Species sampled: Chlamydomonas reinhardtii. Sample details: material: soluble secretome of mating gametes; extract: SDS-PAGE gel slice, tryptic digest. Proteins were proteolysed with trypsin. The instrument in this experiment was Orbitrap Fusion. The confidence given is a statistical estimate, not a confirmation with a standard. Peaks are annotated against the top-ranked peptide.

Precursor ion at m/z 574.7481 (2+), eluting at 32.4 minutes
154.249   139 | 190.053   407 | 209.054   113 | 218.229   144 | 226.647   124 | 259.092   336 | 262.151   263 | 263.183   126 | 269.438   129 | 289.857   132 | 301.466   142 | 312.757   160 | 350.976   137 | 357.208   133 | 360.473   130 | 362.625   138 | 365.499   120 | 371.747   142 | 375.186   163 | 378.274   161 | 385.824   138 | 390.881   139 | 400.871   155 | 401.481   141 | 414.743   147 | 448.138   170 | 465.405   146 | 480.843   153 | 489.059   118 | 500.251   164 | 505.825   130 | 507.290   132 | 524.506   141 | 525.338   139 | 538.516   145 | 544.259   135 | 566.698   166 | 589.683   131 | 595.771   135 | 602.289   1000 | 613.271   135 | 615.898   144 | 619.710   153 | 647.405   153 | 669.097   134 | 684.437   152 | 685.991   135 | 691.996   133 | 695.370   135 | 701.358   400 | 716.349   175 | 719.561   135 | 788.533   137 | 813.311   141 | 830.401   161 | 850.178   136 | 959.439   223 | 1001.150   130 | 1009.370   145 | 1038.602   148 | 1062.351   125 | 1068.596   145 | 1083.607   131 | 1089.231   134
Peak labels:
| m/z | ion |
|---|---|
| 190.053 | b1 |
| 262.151 | y2 |
| 448.138 | b3 |
| 602.289 | y5 |
| 701.358 | y6 |
| 830.401 | y7 |
| 959.439 | y8 |
Rank 1: [Acetyl]-M[Oxidation]EEVPQDSR
Confidence in the match: 0.99
Modified residues: acetylation on the N-terminus and oxidation on M1 | Calculated monoisotopic mass: 1147.4816 Da | Precursor mass error: +0.1 ppm | Matched intensity: 24% | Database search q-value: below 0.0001 | Source protein: 26S proteasome regulatory subunit RPN7 (CHLRE_13g581450v5, A0A2K3D0E5) | Precursor neutral mass: 1147.482 Da